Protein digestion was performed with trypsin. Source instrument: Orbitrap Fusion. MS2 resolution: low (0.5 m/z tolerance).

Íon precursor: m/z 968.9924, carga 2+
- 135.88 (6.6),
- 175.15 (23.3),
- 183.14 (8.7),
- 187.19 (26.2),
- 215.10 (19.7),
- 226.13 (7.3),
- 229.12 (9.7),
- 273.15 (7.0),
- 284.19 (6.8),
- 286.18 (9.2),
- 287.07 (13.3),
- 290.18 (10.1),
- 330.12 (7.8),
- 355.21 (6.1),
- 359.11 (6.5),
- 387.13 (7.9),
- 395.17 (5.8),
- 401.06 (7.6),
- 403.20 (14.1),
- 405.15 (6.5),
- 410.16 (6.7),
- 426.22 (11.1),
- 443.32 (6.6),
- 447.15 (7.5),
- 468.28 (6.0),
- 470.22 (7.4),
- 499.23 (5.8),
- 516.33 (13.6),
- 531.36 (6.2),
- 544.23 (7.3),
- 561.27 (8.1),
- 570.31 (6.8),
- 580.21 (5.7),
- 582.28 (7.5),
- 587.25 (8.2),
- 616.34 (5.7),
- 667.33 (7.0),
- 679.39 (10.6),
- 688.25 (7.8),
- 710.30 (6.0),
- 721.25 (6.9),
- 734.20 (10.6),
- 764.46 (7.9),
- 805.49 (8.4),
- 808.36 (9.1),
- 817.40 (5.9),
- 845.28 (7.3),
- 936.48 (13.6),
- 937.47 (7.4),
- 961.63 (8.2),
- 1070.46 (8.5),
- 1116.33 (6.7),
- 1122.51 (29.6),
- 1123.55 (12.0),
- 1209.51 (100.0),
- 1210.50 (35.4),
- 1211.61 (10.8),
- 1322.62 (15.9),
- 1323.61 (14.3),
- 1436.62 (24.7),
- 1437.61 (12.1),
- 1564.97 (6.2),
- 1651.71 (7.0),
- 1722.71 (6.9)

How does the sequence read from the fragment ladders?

The neutral mass calculated from the precursor m/z 968.9924 and charge 2+ is 1935.970 Da.

The y-ion series, read from the C-terminus, with a start of 19.018 (water plus a proton):
y1 175.15: +156.13 = R
y2 290.18: +115.03 = D
y3 403.20: +113.02 = L/I
y4 516.33: +113.13 = L/I
y5 679.39: +163.06 = Y
y6 808.36: +128.97 = E
y7 936.48: +128.12 = K/Q
y8 1122.51: +186.03 = W
y9 1209.51: +87.00 = S
y10 1322.62: +113.11 = L/I
y11 1436.62: +114.00 = N
y13 1651.71: +215.09 = a mass that would fit K/Q + S, or N + T
y14 1722.71: +71.00 = A
Delta (MH+ - last y): 214.27 = a mass that would fit D + V, or L/I + T

We read the b series from the N-terminus, starting from a proton (1.007):
b2 215.10: +214.09 = a mass that would fit D + V, or L/I + T
b3 286.18: +71.08 = A

These singly charged ions give only part of the sequence: <214.09>A<215.09>NLSW(K/Q)EYLLDR. Each L may be isoleucine.

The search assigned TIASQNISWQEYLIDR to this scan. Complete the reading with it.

214.09 Da is TI, whose residues add up to 214.132.
215.09 Da is SQ, whose residues add up to 215.091.
Total: 1935.969 Da calculated, 1935.970 Da from the precursor.

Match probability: 0.99
Matched peaks: y9 at 1209.51; y9 isotope at 1210.50; y8 at 1122.51; a2 at 187.19; y11 at 1436.62; y1 at 175.15; b2 at 215.10; y10 at 1322.62; y10 isotope at 1323.61; y3 at 403.20; y4 at 516.33; y7 at 936.48; y11 isotope at 1437.61; y8 isotope at 1123.55; y5 at 679.39; y2 at 290.18; b3 at 286.18; y6 at 808.36; a6 at 587.25; y7 isotope at 937.47; y13 at 1651.71; y2-NH3 at 273.15; y14 at 1722.71; b4-H2O at 355.21; y13-H2O++ at 817.40; y4-NH3 at 499.23